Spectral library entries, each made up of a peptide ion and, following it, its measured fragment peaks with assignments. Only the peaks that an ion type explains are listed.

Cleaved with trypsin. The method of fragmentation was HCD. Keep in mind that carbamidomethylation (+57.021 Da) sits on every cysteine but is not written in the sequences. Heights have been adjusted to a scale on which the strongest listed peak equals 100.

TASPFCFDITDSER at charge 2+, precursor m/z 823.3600
<p m="120.081" h="38"/> <imm(F)>
<p m="145.097" h="20"/> <a2+>
<p m="173.092" h="43"/> <b2+>
<p m="175.118" h="20"/> <y1+>
<p m="185.092" h="15"/> <int SP>
<p m="217.133" h="44"/> <int PF-CO>
<p m="245.128" h="29"/> <int PF>
<p m="260.125" h="11"/> <b3+>
<p m="391.192" h="30"/> <y3+>
<p m="405.158" h="19"/> <int PFC>
<p m="506.222" h="14"/> <y4+>
<p m="607.267" h="42"/> <y5+>
<p m="667.257" h="13"/> <int PFCFD>
<p m="693.803" h="70"/> <y11++>
<p m="720.358" h="37"/> <y6+>
<p m="728.308" h="11"/> <y12-H2O++>
<p m="737.315" h="27"/> <y12++>
<p m="835.377" h="52"/> <y7+>
<p m="982.444" h="80"/> <y8+>
<p m="1142.477" h="100"/> <y9+>
<p m="1289.537" h="39"/> <y10+>
<p m="1386.606" h="34"/> <y11+>
Certainty: 0.99

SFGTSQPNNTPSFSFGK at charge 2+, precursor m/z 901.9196
<p m="120.081" h="8"/> <imm(F)>
<p m="147.113" h="7"/> <y1+>
<p m="204.135" h="11"/> <y2+>
<p m="207.113" h="16"/> <a2+>
<p m="216.097" h="10"/> <int SQ>
<p m="235.107" h="10"/> <b2+>
<p m="292.129" h="9"/> <b3+>
<p m="351.202" h="9"/> <y3+>
<p m="393.177" h="8"/> <b4+>
<p m="438.233" h="10"/> <y4+>
<p m="590.260" h="7"/> <b6-H2O+>
<p m="598.291" h="11"/> <y11++>
<p m="769.388" h="49"/> <y7+>
<p m="870.429" h="10"/> <y8+>
<p m="984.476" h="8"/> <y9+>
<p m="1178.553" h="13"/> <y11-NH3+>
<p m="1195.572" h="100"/> <y11+>
<p m="1306.591" h="7"/> <y12-NH3+>
<p m="1410.651" h="7"/> <y13+>
Certainty: 0.99

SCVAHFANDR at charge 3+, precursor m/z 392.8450
<p m="110.071" h="100"/> <imm(H)>
<p m="120.081" h="25"/> <imm(F)>
<p m="175.119" h="29"/> <y1+>
<p m="209.104" h="23"/> <int AH>
<p m="220.075" h="8"/> <a2+>
<p m="232.111" h="20"/> <int CV-CO>
<p m="248.071" h="14"/> <b2+>
<p m="257.139" h="7"/> <int HF-CO>
<p m="260.107" h="7"/> <int CV>
<p m="285.134" h="7"/> <int HF>
<p m="308.172" h="15"/> <int VAH>
<p m="356.172" h="7"/> <int AHF>
<p m="380.180" h="62"/> <y6++>
<p m="404.189" h="11"/> <y3+>
<p m="415.697" h="26"/> <y7++>
<p m="465.232" h="13"/> <y8++>
<p m="475.226" h="44"/> <y4+>
<p m="545.250" h="7"/> <y9++>
<p m="622.293" h="86"/> <y5+>
<p m="759.352" h="18"/> <y6+>
<p m="830.387" h="17"/> <y7+>
Certainty: 0.99

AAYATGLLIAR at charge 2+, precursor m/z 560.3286
<p m="115.087" h="13"/> <a2+>
<p m="136.076" h="100"/> <imm(Y)>
<p m="143.081" h="7"/> <b2+>
<p m="173.091" h="7"/> <int AT>
<p m="175.119" h="17"/> <y1+>
<p m="199.181" h="13"/> <int LL-CO>
<p m="207.112" h="14"/> <int AY-CO>
<p m="227.176" h="13"/> <int LL>
<p m="235.108" h="13"/> <int AY>
<p m="246.156" h="7"/> <y2+>
<p m="306.144" h="22"/> <b3+>
<p m="472.325" h="12"/> <y4+>
<p m="480.291" h="6"/> <y9-H2O++>
<p m="585.409" h="6"/> <y5+>
<p m="642.429" h="34"/> <y6+>
<p m="743.476" h="58"/> <y7+>
<p m="814.512" h="43"/> <y8+>
<p m="977.574" h="17"/> <y9+>
Certainty: 0.99

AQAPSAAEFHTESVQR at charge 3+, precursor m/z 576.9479
<p m="110.071" h="17"/> <imm(H)>
<p m="120.081" h="27"/> <imm(F)>
<p m="175.119" h="19"/> <y1+>
<p m="183.076" h="40"/> <b2-NH3+>
<p m="200.103" h="100"/> <b2+>
<p m="271.140" h="21"/> <b3+>
<p m="618.322" h="14"/> <y5+>
<p m="681.326" h="23"/> <y12++>
<p m="719.370" h="33"/> <y6+>
<p m="729.851" h="49"/> <y13++>
<p m="765.370" h="17"/> <y14++>
<p m="856.422" h="41"/> <y7+>
<p m="1003.493" h="28"/> <y8+>
<p m="1132.541" h="15"/> <y9+>
Certainty: 0.99